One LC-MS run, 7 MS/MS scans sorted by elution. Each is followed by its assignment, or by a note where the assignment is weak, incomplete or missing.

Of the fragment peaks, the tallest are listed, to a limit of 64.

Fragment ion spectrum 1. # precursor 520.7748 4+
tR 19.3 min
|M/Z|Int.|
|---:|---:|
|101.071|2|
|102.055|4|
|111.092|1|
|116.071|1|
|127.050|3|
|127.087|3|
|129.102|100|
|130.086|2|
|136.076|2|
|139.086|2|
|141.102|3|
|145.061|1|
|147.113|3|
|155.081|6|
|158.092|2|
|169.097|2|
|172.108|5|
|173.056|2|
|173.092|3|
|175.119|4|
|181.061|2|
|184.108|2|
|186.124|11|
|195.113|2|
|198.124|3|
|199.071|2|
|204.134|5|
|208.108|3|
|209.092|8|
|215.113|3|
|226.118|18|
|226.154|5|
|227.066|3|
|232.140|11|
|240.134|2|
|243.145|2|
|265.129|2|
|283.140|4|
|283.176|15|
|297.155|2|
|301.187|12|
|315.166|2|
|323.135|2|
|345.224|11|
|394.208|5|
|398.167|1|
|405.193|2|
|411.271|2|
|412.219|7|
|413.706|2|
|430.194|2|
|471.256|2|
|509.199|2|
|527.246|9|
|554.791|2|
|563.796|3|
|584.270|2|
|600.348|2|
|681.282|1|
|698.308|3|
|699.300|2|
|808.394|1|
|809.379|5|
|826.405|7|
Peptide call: KPGKEDGNKPGKEDGNKPGK
Match probability: 99%
Annotated peaks: 102.055 imm(E), 129.102 y1-H2O, 130.086 y1-NH3, 147.113 y1, 186.124 y2-H2O, 204.134 y2, 226.154 b2, 283.176 b3, 301.187 y3, 405.193 b8-NH3++, 411.271 b4, 413.706 b8++, 554.791 b11++, 563.796 y11++, 600.348 y6, 808.394 b8-H2O, 809.379 b8-NH3, 826.405 b8

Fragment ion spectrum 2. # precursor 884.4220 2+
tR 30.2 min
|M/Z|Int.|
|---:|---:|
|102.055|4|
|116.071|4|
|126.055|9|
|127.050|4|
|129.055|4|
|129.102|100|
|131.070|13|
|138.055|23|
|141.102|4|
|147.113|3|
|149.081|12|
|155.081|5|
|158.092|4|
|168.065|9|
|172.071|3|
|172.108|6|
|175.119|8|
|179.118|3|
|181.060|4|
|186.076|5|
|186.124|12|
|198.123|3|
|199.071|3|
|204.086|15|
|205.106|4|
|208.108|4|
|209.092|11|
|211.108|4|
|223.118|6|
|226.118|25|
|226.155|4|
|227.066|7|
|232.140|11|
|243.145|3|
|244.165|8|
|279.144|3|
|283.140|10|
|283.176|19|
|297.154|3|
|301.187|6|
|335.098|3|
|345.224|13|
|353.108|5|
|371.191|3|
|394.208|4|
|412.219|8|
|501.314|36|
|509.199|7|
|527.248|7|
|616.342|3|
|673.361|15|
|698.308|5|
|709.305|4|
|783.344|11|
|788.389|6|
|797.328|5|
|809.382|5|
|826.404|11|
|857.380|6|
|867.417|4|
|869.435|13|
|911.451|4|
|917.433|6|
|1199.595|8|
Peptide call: none found

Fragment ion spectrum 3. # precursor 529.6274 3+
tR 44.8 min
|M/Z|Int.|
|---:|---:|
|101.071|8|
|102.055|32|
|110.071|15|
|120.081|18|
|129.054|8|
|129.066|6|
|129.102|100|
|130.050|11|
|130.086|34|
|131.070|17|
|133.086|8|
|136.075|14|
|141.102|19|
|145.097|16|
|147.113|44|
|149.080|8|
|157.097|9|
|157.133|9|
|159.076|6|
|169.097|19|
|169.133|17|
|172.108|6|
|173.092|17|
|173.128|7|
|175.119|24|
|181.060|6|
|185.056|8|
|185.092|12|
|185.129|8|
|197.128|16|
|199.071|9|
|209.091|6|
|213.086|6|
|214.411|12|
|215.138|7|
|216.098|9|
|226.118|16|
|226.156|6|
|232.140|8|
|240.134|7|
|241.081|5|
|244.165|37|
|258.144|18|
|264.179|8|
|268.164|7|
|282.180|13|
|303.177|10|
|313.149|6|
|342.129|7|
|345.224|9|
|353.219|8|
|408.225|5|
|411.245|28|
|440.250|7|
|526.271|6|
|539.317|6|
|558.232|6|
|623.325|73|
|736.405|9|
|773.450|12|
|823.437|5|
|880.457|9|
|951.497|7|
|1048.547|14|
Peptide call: VPALASPAGSLPDHVR
Match probability: 99%
Annotated peaks: 110.071 imm(H), 169.133 a2, 175.119 y1, 197.128 b2, 216.098 internal AGS, 226.118 internal PAG, 240.134 internal GSL-H2O, 258.144 internal GSL, 268.164 b3, 282.180 internal PAL, 313.149 internal SPAG, 353.219 internal PALA, 411.245 y3, 440.250 internal PALAS, 526.271 y4, 539.317 b6, 623.325 y5, 736.405 y6, 823.437 y7, 880.457 y8, 951.497 y9, 1048.547 y10

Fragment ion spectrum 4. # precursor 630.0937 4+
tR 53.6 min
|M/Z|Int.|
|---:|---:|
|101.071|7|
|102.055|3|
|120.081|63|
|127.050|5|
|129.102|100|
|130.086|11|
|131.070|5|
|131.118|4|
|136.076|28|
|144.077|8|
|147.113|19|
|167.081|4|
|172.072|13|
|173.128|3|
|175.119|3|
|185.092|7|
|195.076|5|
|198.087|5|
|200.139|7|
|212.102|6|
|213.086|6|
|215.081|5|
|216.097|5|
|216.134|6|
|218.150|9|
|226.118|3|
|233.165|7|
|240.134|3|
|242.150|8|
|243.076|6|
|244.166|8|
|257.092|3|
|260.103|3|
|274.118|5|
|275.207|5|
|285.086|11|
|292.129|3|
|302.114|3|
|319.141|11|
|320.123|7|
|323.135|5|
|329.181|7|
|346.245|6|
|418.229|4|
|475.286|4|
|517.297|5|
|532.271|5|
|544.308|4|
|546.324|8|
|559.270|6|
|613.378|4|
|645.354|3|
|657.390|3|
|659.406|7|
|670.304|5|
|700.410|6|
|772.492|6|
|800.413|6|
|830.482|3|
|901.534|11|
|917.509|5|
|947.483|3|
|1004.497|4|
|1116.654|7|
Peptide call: NGFIQSLKDDPSVSKEILAEAKK
Match probability: 99%
Annotated peaks: 101.071 imm(Q), 102.055 imm(E), 120.081 imm(F), 129.102 y1-H2O, 130.086 y1-NH3, 144.077 a2, 147.113 y1, 172.072 b2, 275.207 y2, 302.114 b3-NH3, 319.141 b3, 329.181 internal IQS, 346.245 y3, 475.286 y4, 546.324 y5, 659.406 y6, 700.410 y13++, 772.492 y7, 901.534 y8, 1116.654 y10

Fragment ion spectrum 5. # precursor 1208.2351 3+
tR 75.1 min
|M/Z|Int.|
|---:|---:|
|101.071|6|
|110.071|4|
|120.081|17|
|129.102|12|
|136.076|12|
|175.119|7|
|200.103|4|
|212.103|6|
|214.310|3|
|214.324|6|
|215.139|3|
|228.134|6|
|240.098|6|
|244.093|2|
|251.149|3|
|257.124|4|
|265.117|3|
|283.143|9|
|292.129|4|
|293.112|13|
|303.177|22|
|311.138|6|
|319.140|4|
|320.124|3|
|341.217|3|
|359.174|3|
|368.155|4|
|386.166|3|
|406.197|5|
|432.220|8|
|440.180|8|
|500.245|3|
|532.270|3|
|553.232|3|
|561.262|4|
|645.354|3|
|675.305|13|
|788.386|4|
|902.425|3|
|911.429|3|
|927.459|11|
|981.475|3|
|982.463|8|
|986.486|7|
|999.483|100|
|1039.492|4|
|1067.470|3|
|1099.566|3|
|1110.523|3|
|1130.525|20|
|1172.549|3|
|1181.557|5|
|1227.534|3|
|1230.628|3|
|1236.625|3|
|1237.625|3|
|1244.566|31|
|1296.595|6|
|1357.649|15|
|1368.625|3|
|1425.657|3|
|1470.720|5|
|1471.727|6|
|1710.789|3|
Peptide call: unknown

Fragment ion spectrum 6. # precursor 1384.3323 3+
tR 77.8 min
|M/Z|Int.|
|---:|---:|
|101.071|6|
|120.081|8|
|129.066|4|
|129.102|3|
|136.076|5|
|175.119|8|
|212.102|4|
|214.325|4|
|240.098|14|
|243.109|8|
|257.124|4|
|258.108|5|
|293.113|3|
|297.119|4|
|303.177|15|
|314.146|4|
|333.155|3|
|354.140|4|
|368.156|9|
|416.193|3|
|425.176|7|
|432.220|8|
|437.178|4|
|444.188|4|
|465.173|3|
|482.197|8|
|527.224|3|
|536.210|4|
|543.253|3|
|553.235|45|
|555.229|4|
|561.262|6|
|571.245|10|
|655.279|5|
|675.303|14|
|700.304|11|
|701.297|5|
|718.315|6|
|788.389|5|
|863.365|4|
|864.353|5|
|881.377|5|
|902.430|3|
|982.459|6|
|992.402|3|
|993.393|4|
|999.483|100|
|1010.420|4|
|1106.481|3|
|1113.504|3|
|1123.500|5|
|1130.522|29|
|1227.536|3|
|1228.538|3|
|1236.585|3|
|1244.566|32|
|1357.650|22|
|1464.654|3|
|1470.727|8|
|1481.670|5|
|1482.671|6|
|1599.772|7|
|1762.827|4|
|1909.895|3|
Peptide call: LNESQAPKADNNFNKEQQNAFYEILNMPNLNEEQR
Match probability: 90%
Annotated peaks: 101.071 imm(Q), 120.081 imm(F), 136.076 imm(Y), 175.119 y1, 212.102 internal PN, 240.098 internal EQ-H2O, 243.109 internal QN, 257.124 internal QQ, 258.108 internal EQ, 293.113 internal YE, 303.177 y2, 314.146 internal QNA, 333.155 internal NAF, 432.220 y3, 543.253 y4-H2O, 561.262 y4, 675.303 y5, 788.389 y6, 902.430 y7, 982.459 y8-NH3, 999.483 y8, 1113.504 y9-NH3, 1130.522 y9, 1227.536 y10-NH3, 1228.538 y10-NH3 isotope, 1244.566 y10, 1357.650 y11, 1470.727 y12, 1599.772 y13, 1762.827 y14, 1909.895 y15

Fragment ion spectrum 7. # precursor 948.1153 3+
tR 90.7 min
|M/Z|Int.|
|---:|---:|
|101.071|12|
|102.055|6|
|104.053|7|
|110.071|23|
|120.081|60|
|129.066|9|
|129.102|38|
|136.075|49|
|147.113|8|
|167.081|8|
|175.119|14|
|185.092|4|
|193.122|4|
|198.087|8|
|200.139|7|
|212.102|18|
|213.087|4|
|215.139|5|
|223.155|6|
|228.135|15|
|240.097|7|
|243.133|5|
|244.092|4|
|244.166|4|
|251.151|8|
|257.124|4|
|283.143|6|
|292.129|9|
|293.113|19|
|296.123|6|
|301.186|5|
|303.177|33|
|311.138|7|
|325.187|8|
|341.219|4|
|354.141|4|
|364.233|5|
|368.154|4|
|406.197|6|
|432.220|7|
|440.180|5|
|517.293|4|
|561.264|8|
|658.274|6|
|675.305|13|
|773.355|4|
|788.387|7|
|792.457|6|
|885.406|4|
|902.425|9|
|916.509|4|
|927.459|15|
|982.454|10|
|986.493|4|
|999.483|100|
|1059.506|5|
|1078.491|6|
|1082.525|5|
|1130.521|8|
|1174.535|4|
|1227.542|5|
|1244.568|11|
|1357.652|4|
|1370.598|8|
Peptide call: FNK[+14.0157]DQQSAFYEILNMPNLNEEQR
Match probability: 95%
Annotated peaks: 101.071 imm(Q), 102.055 imm(E), 104.053 imm(M), 120.081 imm(F), 136.075 imm(Y), 175.119 y1, 200.139 internal LN-CO, 212.102 internal PN, 215.139 internal EI-CO, 228.135 internal LN, 243.133 internal EI, 244.092 internal DQ, 257.124 internal QQ, 283.143 internal FY-CO, 293.113 internal YE, 303.177 y2, 311.138 internal FY, 325.187 internal PNL, 341.219 internal ILN, 406.197 internal YEI, 432.220 y3, 440.180 internal FYE, 561.264 y4, 658.274 y5-NH3, 675.305 y5, 788.387 y6, 885.406 y7-NH3, 902.425 y7, 982.454 y8-NH3, 999.483 y8, 1130.521 y9, 1227.542 y10-NH3, 1244.568 y10, 1357.652 y11

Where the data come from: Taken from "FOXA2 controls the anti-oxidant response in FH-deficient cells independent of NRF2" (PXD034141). Sample: Mus musculus. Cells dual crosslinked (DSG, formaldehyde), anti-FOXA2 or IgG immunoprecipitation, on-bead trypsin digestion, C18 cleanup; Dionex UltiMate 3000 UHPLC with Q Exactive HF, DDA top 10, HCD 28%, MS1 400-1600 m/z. Recorded for this sample: strain: Fh1fl/fl cell line; material: cells; genotype: wild type (Fh1 floxed); treatment: normal IgG pull-down; time: 48 hours culture; extract: RIME immunoprecipitation, on-bead tryptic digest. Proteins were proteolysed with trypsin. MS2 spectra: HCD, acquired on Q Exactive HF.